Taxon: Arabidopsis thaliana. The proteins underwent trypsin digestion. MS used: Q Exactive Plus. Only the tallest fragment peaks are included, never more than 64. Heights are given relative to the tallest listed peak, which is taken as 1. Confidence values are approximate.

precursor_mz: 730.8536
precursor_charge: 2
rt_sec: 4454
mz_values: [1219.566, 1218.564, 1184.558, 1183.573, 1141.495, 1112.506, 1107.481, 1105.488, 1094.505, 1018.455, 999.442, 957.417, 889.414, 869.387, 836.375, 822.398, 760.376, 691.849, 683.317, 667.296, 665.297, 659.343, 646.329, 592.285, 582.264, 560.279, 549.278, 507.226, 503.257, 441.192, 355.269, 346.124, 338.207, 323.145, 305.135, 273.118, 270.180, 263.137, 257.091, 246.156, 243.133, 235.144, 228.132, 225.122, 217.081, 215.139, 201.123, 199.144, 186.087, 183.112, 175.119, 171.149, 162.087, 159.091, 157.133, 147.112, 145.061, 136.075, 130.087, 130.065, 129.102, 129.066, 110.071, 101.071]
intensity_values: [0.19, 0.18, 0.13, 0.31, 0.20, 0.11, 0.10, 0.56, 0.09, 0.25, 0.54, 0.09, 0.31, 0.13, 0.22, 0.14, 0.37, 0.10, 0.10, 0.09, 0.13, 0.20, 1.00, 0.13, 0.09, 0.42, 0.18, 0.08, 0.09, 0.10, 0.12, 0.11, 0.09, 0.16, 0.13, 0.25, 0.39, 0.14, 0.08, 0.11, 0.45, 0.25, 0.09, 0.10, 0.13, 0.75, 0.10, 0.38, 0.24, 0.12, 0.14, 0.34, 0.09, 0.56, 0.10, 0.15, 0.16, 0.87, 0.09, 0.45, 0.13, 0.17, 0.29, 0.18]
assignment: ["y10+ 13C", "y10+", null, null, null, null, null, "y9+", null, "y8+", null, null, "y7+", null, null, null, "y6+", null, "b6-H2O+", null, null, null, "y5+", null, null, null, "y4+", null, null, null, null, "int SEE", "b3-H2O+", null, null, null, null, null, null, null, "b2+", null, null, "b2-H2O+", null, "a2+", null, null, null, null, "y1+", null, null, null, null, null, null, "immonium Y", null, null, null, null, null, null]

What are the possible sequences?
EILSEENPPNYR
Reliability: very high, 99%

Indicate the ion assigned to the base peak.
Identity of m/z 646.329: y5+ - the last 5 residues (PPNYR), charge 1+.

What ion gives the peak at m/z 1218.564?
Identity of m/z 1218.564: y10+ - the last 10 residues (LSEENPPNYR), charge 1+.

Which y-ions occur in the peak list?
y1, y4, y5, y6, y7, y8, y9 and y10.